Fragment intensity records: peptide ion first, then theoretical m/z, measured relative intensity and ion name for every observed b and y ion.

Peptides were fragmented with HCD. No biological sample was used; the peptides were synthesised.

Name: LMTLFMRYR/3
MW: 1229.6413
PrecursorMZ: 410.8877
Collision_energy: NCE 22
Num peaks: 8
175.119 11 y1
245.132 49 b2
313.166 3 y4²⁺
346.180 5 b3
386.700 19 y5²⁺
443.242 42 y6²⁺
493.766 999 y7²⁺
559.286 506 y8²⁺

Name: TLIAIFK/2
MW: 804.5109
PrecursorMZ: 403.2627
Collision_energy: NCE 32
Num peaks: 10
147.113 259 y1
215.139 472 b2
294.181 999 y2
296.197 13 y5²⁺
328.223 29 b3
399.260 17 b4
407.265 268 y3
478.302 480 y4
591.386 948 y5
704.471 88 y6

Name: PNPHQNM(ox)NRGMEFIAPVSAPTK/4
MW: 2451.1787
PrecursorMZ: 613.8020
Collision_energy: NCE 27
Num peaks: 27
147.113 71 y1
212.103 82 b2
248.160 16 y2
287.640 32 b5²⁺
344.662 18 b6²⁺
345.213 166 y3
350.205 820 y7²⁺
385.724 155 y8²⁺
416.250 35 y4
446.215 36 b4
474.872 128 b12³⁺
475.201 106 b8²⁺
503.282 240 y5
523.894 332 b13³⁺
553.251 20 b9²⁺
561.589 29 b14³⁺
585.268 49 b15³⁺
602.351 136 y6
647.282 41 b11²⁺
699.404 999 y7
711.804 339 b12²⁺
747.702 77 y20³⁺
770.441 273 y8
785.338 778 b13²⁺
841.880 468 b14²⁺
877.398 381 b15²⁺
883.525 47 y9

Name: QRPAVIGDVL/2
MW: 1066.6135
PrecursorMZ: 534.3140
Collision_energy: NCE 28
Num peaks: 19
132.102 98 y1
231.170 109 y2
276.666 17 b5²⁺
285.167 81 b2
333.208 63 b6²⁺
346.197 3 y3
361.719 42 b7²⁺
403.219 9 y4
419.233 346 b8²⁺
453.257 24 b4
468.767 50 b9²⁺
516.303 30 y5
552.325 354 b5
615.371 2 y6
665.409 173 b6
722.431 65 b7
783.461 21 y8
837.458 999 b8
936.526 151 b9

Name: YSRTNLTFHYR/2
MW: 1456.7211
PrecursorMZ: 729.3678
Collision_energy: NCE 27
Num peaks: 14
175.119 999 y1
338.182 138 y2
407.204 232 b3
475.241 241 y3
560.780 408 b9²⁺
604.320 168 y9²⁺
622.310 264 y4
642.312 268 b10²⁺
723.357 164 y5
836.426 333 b7
836.441 333 y6
983.495 199 b8
1051.532 451 y8
1283.617 461 b10

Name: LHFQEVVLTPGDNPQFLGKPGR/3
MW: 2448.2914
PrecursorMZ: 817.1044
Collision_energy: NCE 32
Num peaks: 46
165.100 26 y3²⁺
175.119 85 y1
232.140 37 y2
251.150 999 b2
314.200 54 y6²⁺
329.193 843 y3
377.698 50 b6²⁺
387.735 28 y7²⁺
398.219 452 b3
427.232 58 b7²⁺
451.764 34 y8²⁺
457.288 87 y4
483.774 17 b8²⁺
500.290 474 y9²⁺
514.310 599 y5
526.277 134 b4
534.298 44 b9²⁺
557.312 153 y10²⁺
614.825 42 y11²⁺
627.394 415 y6
643.336 52 y12²⁺
655.320 383 b5
691.862 946 y13²⁺
742.386 264 y14²⁺
754.388 659 b6
774.462 480 y7
798.928 53 y15²⁺
848.462 73 y16²⁺
853.457 699 b7
897.997 36 y17²⁺
902.521 142 y8
962.518 18 y18²⁺
966.541 329 b8
999.573 542 y9
1026.547 28 y19²⁺
1067.588 273 b9
1100.081 63 y20²⁺
1113.616 187 y10
1228.643 51 y11
1285.665 102 y12
1336.690 24 b12
1382.718 766 y13
1450.733 54 b13
1483.765 148 y14
1596.849 69 y15
1695.918 31 y16

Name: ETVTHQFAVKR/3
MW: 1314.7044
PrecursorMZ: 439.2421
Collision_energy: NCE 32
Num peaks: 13
175.119 999 y1
201.645 40 y3²⁺
231.098 53 b2
303.214 118 y2
310.698 24 y5²⁺
402.282 208 y3
443.256 422 y7²⁺
473.319 237 y4
493.780 310 y8²⁺
543.314 175 y9²⁺
593.838 54 y10²⁺
620.388 240 y5
748.446 301 y6

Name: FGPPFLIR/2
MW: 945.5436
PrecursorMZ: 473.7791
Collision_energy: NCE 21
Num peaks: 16
175.119 11 y1
205.097 45 b2
288.203 6 y2
302.150 19 b3
323.208 10 y5²⁺
371.734 999 y6²⁺
399.203 4 b4
400.245 40 y7²⁺
401.287 6 y3
546.271 3 b5
548.355 11 y4
645.408 133 y5
659.355 5 b6
742.461 68 y6
772.439 6 b7
799.482 53 y7

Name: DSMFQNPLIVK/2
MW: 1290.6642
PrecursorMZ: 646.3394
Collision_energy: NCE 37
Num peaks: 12
147.113 561 y1
203.066 448 b2
246.181 603 y2
334.107 199 b3
359.265 338 y3
472.349 34 y4
481.175 29 b4
569.402 999 y5
683.445 529 y6
811.504 343 y7
958.572 521 y8
1089.613 35 y9

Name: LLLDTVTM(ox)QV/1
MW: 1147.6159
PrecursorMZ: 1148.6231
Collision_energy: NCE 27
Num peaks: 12
246.145 277 y2
393.180 270 y3
494.228 999 y4
556.334 268 b5
593.296 199 y5
655.403 474 b6
694.344 146 y6
756.450 292 b7
809.371 176 y7
903.486 278 b8
922.455 172 y8
1031.544 516 b9

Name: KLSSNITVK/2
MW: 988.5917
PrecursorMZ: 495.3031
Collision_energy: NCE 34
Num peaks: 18
147.113 453 y1
242.186 94 b2
246.181 188 y2
329.218 26 b3
331.198 96 y6²⁺
347.229 257 y3
372.716 51 b7²⁺
422.250 6 b8²⁺
431.256 5 y8²⁺
460.313 48 y4
530.293 99 b5
574.356 50 y5
643.377 149 b6
661.388 131 y6
744.425 139 b7
748.420 999 y7
843.493 135 b8
861.504 601 y8

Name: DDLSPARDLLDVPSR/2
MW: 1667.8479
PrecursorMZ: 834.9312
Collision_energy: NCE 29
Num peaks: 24
175.119 91 y1
231.061 16 b2
262.151 7 y2
344.145 30 b3
359.204 98 y3
431.177 22 b4
458.272 999 y4
528.230 6 b5
535.801 8 y9²⁺
548.785 5 b10²⁺
573.299 27 y5
619.846 24 y11²⁺
663.362 19 y12²⁺
686.383 17 y6
719.904 608 y13²⁺
755.368 26 b7
777.418 242 y14²⁺
799.467 76 y7
870.395 59 b8
914.494 25 y8
1096.563 48 b10
1211.590 511 b11
1310.659 65 b12
1494.743 16 b14